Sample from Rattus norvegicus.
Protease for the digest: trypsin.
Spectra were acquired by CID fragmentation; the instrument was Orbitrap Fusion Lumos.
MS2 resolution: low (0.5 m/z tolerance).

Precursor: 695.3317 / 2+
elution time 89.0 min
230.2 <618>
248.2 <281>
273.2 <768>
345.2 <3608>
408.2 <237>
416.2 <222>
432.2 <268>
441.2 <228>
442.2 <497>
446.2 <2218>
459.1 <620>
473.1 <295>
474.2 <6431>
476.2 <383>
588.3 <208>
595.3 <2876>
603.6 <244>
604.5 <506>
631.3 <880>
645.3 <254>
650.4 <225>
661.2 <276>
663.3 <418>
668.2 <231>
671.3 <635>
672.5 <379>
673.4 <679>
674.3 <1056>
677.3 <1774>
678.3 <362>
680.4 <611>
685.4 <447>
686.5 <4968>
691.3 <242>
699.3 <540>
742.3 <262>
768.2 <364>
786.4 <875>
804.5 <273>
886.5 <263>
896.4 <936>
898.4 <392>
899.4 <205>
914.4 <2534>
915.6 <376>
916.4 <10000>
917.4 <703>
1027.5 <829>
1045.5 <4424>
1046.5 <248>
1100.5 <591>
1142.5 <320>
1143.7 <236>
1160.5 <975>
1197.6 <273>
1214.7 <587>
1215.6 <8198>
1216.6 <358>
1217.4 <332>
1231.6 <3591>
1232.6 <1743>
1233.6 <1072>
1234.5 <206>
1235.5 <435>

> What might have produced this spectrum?
(tmt)-DEPQSQWDR (confident)

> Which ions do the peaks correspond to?
476.2 is y3+; 691.3 is y5+; 916.4 is y7+; 1045.5 is y8+; 345.2 is b1+; 474.2 is b2+; 699.3 is b4+; 786.4 is b5+; 914.4 is b6+; 1100.5 is b7+; 1215.6 is b8+; 273.2 is y2-NH3+; 673.4 is y5-H2O+; 674.3 is y5-NH3+; 898.4 is y7-H2O+; 1027.5 is y8-H2O+; 896.4 is b6-H2O+; 1197.6 is b8-H2O+; 446.2 is a2+; 886.5 is a6+; 686.5 is prec-H2O++; 917.4 is y7+ M+1; 1046.5 is y8+ M+1; 1216.6 is b8+ M+1